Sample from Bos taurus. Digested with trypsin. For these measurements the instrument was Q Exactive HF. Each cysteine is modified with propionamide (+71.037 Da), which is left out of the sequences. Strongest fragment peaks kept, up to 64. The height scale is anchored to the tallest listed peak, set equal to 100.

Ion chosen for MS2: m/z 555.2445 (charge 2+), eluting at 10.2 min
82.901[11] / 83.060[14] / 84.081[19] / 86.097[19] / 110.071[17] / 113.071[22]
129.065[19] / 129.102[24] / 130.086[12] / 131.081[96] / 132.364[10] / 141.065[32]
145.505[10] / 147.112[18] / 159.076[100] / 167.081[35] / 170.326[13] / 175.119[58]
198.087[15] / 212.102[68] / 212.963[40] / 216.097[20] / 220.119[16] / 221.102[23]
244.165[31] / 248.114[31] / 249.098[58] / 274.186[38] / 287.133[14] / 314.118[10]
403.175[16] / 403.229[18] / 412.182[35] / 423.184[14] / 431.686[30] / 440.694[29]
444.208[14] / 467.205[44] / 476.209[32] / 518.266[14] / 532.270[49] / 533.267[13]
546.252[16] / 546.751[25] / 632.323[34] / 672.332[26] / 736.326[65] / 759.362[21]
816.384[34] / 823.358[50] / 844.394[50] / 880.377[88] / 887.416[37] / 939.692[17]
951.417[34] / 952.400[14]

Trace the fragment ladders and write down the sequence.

The neutral mass is 1108.474 Da for the 2+ precursor at m/z 555.2445.

Starting from water plus a proton (19.018), the y series reads from the C-terminus:
y1 175.119: +156.101 = R
y2 274.186: +99.067 = V
y3 403.229: +129.043 = E
y4 532.270: +129.041 = E
y6 736.326: +204.056 = a gap, perhaps G + M(+15.99)
y7 823.358: +87.032 = S
y8 880.377: +57.019 = G
y9 951.417: +71.040 = A
MH+ minus the last y ion: 158.06 = a gap, perhaps A + S, or G + T

b-ion series, N-terminus onward, starting at 1.007 (a proton):
b2 159.076: +158.069 = a gap, perhaps A + S, or G + T
b ion 287.133: +128.057 = a gap, perhaps Q, or A + G

So far the sequence reads [158.069 Da]AGS[204.056 Da]EEVR, with masses in place of the unread parts.

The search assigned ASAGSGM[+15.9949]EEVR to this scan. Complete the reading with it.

AS accounts for the 158.069 gap (calc. 158.069).
GM[+15.9949] accounts for the 204.056 gap (calc. 204.057).
Peptide mass: 1108.482 Da (calculated).

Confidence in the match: probable, 90%
Assignments: y1 = 175.119; y2 = 274.186; y3 = 403.229; y4 = 532.270; y6 = 736.326; y7 = 823.358; y7++ = 412.182; y8 = 880.377; y8++ = 440.694; y9 = 951.417; y9++ = 476.209; b2 = 159.076; b4 = 287.133; y6-CH4SO = 672.332; y7-CH4SO = 759.362; y7-H2O++ = 403.175; y8-CH4SO = 816.384; y8-H2O++ = 431.686; y9-CH4SO = 887.416; y9-H2O++ = 467.205; b2-H2O = 141.065; b3-H2O = 212.102; a2 = 131.081; int AG = 129.065; int SAG-H2O = 198.087; int SAG = 216.097